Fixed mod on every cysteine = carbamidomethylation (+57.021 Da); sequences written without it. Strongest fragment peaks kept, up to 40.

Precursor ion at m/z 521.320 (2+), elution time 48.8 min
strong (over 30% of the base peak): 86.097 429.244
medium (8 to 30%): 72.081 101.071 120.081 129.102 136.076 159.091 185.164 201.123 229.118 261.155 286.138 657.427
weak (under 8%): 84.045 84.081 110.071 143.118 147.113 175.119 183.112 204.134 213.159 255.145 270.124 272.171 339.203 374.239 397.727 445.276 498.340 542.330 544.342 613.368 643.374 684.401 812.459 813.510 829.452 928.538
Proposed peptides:
#1 IDGVIVALGGK, secure, 99%
Calculated monoisotopic mass: 1040.6230 Da
Matched intensity: 61%
Backbone bonds with an ion: 10 of 10
Source protein: NAD(P)-binding domain-containing protein (PHATRDRAFT_42659, B7FP35)
Protein's organism: Phaeodactylum tricornutum
Residues the ladder does not order: none
What each peak is:
mz,ion
72.081,imm(V)
84.081,imm(K-NH3)
86.097,imm(L/I)
129.102,y_1-H2O
147.113,y_1
185.164,internal VI-CO
201.123,a_2
204.134,y_2
213.159,internal VI
229.118,b_2
261.155,y_3
286.138,b_3
374.239,y_4
445.276,y_5
544.342,y_6
657.427,y_7
813.510,y_9
928.538,y_10

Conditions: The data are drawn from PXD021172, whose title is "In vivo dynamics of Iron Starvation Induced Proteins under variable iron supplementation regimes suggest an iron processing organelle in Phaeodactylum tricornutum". Taxon: Phaeodactylum tricornutum. The sample: material: cells. The proteins underwent trypsin digestion. Tandem mass spectra were obtained on Q Exactive Plus.